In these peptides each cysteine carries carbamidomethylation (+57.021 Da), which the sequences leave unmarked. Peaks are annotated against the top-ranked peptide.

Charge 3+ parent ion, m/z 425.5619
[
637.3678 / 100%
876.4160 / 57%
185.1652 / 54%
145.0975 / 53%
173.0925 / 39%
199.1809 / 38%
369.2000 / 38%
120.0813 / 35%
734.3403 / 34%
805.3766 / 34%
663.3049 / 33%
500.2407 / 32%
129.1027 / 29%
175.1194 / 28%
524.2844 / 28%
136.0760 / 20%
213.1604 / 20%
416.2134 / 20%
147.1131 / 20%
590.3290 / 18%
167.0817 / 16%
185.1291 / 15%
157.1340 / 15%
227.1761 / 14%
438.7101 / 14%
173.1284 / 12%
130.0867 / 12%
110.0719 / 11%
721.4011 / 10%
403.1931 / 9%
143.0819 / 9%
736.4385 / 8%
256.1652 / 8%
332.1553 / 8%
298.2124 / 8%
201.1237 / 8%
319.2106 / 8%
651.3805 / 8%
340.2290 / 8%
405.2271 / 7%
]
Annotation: 110.07 = imm H, 136.08 = imm Y, 143.08 = internal-AA, 145.10 = a_2, 157.13 = internal-AL-CO, 173.09 = b_2, 175.12 = y_1, 185.13 = internal-AL, 199.18 = internal-LI-CO, 227.18 = internal-LI, 256.17 = internal-IAA, 298.21 = internal-ALI, 332.16 = y_5^2, 369.20 = y_3, 403.19 = y_7^2, 438.71 = y_8^2, 500.24 = y_4, 663.30 = y_5, 734.34 = y_6, 805.38 = y_7, 876.42 = y_8
Likeliest peptide: TALIAAAYMGHR, probability 99%
Formula: C56H91N17O15S
Monoisotopic mass: 1273.6601 Da
Share of listed intensity explained: 55%
Protein: Ankyrin repeat domain-containing protein 50 (ANKRD50, Q9ULJ7)
Species: Homo sapiens
Precursor neutral mass: 1273.664 Da

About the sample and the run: The material is from Homo sapiens. The protease used was trypsin. Fragmentation: HCD.